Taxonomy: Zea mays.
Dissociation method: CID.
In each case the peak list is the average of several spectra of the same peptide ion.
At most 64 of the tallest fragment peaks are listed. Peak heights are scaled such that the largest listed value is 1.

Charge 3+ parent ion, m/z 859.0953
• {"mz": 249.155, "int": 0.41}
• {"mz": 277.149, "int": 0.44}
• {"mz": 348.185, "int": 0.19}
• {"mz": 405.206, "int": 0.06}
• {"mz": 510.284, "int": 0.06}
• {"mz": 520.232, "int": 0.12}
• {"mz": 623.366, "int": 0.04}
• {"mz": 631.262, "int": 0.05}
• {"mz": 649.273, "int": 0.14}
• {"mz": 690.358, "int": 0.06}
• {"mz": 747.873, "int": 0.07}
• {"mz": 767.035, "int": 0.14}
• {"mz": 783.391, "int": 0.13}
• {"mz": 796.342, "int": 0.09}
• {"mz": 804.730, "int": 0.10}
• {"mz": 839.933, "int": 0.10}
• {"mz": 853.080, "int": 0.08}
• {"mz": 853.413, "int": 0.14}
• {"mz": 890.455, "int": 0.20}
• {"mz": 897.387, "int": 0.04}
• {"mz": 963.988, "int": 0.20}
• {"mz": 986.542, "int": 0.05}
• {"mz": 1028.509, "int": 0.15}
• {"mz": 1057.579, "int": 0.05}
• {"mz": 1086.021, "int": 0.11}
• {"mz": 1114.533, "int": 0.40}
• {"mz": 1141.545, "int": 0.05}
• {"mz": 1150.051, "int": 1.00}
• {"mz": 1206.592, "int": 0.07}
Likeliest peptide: YLAGDEFTLADANHASYLLYLSK 99%
Modified residues: none
Chemical formula: C119H175N27O37
Matched intensity: 100%
Matched peaks: 249.16 (a2); 277.15 (b2); 348.19 (b3); 405.21 (b4); 510.28 (y4); 520.23 (b5); 623.37 (y5); 631.26 (b6-H2O); 649.27 (b6); 690.36 (y12(2+)); 747.87 (y13(2+)); 767.04 (y21(3+)); 783.39 (y14(2+)); 796.34 (b7); 804.73 (y22(3+)); 839.93 (y15(2+)); 853.08 (precursor-H2O(3+)); 853.41 (precursor-NH3(3+)); 890.46 (y16(2+)); 897.39 (b8); 963.99 (y17(2+)); 986.54 (y8); 1028.51 (y18(2+)); 1057.58 (y9); 1086.02 (y19(2+)); 1114.53 (y20(2+)); 1141.55 (y21-NH3(2+)); 1150.05 (y21(2+)); 1206.59 (y22(2+))